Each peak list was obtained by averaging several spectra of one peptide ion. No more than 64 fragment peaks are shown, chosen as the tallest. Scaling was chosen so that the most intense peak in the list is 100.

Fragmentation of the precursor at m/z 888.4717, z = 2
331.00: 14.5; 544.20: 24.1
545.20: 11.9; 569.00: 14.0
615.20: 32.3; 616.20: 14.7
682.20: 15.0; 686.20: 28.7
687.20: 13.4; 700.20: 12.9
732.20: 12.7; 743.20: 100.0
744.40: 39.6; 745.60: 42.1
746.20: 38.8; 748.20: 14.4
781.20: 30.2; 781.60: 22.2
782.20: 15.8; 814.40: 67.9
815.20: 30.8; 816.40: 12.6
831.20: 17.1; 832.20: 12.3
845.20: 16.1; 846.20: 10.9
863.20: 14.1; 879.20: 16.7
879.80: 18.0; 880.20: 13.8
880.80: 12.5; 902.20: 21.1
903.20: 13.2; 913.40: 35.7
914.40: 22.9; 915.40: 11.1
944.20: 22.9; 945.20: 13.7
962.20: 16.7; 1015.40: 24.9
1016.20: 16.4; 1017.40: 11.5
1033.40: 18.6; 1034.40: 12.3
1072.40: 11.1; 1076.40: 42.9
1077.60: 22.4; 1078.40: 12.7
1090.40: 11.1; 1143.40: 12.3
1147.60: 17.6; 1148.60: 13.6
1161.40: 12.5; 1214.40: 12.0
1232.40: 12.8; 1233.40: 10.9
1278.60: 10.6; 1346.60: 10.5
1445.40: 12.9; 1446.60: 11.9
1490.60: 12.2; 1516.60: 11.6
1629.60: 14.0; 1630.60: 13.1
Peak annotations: 331.00 -> y3; 544.20 -> y5; 615.20 -> y6; 686.20 -> y7; 743.20 -> y8; 814.40 -> y9; 913.40 -> y10; 1076.40 -> y11; 1147.60 -> y12; 1278.60 -> y13; 1490.60 -> y15; 745.60 -> y15++; 781.20 -> y16++; 700.20 -> b7; 863.20 -> b8; 962.20 -> b9; 1033.40 -> b10; 1090.40 -> b11; 1161.40 -> b12; 1232.40 -> b13; 1346.60 -> b14; 1445.40 -> b15; 1516.60 -> b16; 1629.60 -> b17; 682.20 -> b7-H2O; 845.20 -> b8-H2O; 944.20 -> b9-H2O; 1015.40 -> b10-H2O; 1072.40 -> b11-H2O; 1143.40 -> b12-H2O; 1214.40 -> b13-H2O; 879.20 -> parent-H2O++; 616.20 -> y6 isotope; 687.20 -> y7 isotope; 846.20 -> b8-H2O isotope; 914.40 -> y10 isotope; 945.20 -> b9-H2O isotope; 1034.40 -> b10 isotope; 1077.60 -> y11 isotope; 1148.60 -> y12 isotope; 1233.40 -> b13 isotope; 1446.60 -> b15 isotope; 1630.60 -> b17 isotope
Matches:
1. ITAPDMAYVAGAANVAIK - 0.99
PTMs: none
Molecular formula: C79H130N20O24S
Intensity explained: 71%
Stretches of unproven order: I1-T2, P4-D5

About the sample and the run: Sample organism: Danio rerio. Note that fragmentation was by CID. Fragments were measured at unit resolution, so match them within 0.5 m/z.